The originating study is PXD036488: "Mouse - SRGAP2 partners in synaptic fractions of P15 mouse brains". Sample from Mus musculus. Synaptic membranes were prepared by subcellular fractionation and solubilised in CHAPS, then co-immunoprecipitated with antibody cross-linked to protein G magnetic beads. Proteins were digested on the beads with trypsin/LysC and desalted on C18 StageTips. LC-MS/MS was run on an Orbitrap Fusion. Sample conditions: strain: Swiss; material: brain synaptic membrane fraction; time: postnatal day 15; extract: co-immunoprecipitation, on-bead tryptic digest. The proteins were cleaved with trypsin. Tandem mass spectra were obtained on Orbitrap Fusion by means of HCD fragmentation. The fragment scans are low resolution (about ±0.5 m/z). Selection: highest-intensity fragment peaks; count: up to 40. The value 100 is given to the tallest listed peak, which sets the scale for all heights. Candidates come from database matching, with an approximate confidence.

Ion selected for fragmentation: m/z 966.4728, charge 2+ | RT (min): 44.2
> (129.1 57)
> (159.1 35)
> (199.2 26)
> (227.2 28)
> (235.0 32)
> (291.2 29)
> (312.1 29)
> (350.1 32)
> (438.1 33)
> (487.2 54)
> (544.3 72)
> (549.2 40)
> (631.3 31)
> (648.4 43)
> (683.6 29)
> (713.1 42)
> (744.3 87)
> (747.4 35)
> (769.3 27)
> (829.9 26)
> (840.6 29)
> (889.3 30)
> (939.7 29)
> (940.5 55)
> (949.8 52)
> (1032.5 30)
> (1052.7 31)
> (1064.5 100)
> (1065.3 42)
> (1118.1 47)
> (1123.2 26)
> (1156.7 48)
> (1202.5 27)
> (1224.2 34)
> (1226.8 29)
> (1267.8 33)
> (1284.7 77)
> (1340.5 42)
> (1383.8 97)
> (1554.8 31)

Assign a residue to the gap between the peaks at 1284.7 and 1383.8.
Gap of 99.1 observed, consistent with residue mass 99.1 for valine (V).

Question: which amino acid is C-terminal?
It is serine (S).

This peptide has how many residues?
The peptide has 19 residues.

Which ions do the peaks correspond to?
y3 +GKS = 291.2 | y5 +PV = 487.2 | y6 +G = 544.3 | y8 +SI = 744.3 | y10 +PV = 940.5 | y12 +TD = 1156.7 | y13 +Q = 1284.7 | y14 +V = 1383.8 | b2 +M(+15.99)S = 235.0 | b3 +D = 350.1 | b5 +AQ = 549.2 | b6 +V = 648.4 | y14-H2O²⁺ = 683.6 | y17-H2O²⁺ = 840.6 | b6-NH3 = 631.3

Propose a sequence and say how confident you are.
M(+15.99)SDAQVQTDPVSIGPVGKS (0.99)